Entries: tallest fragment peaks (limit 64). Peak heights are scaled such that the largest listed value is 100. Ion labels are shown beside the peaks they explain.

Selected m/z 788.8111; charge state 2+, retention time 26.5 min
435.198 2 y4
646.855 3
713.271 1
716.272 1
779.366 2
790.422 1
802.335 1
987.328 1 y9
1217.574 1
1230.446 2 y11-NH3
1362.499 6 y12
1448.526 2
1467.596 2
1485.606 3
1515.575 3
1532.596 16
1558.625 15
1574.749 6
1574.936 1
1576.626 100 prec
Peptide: TIDFINEAGQAGC(+57.02)K with an iron(III) ion in place of three protons (+52.911 Da); the site is not settled 40%

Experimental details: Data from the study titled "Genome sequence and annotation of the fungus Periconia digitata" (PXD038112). Organism(s): Periconia digitata. Sample conditions: strain: Y3 (CNCM I-4278); material: mycelium. Proteolysis was carried out with trypsin. The mass spectrometer was timsTOF Pro.